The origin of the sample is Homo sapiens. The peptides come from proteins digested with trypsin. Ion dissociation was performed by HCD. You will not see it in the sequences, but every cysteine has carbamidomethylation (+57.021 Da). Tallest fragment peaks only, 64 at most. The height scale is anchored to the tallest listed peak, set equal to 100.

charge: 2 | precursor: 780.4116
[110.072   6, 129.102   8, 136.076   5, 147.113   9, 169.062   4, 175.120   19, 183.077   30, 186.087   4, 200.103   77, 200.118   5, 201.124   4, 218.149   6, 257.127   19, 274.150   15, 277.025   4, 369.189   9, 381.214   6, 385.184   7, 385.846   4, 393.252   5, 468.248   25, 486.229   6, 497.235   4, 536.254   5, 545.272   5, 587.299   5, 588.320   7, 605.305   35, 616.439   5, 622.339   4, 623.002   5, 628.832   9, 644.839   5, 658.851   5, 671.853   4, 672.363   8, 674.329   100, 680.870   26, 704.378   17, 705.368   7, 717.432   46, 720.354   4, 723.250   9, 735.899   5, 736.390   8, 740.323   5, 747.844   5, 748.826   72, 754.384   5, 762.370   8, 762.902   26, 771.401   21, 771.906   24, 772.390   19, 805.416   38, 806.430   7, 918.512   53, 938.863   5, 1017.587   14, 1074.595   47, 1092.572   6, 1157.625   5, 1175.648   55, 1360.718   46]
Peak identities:
Imm-H: 110.072
y1-H2O: 129.102
Imm-Y: 136.076
y1: 147.113
b2-NH3: 183.077
internal QG: 186.087
b2: 200.103
y2-NH3: 201.124
y2: 218.149
b3: 257.127
y3: 381.214
b4: 385.184
y4: 468.248
b5: 486.229
y5-H2O: 587.299
y11^2: 588.320
y5: 605.305
b13^2: 671.853
y13-NH3^2: 672.363
y13^2: 680.870
y6: 704.378
y14-H2O^2: 735.899
y14-NH3^2: 736.390
p-H2O^2: 771.401
p-NH3^2: 771.906
y7: 805.416
y8: 918.512
y9: 1017.587
y10: 1074.595
b11: 1092.572
y11-H2O: 1157.625
y11: 1175.648
y13: 1360.718
Possible sequences:
  AQGQTGVLTVHSYAK - near certain
PTMs: none
Theoretical neutral mass: 1558.8104 Da
Bond coverage: 13 of 14
Source protein: Lysine-specific demethylase 4A (KDM4A, O75164)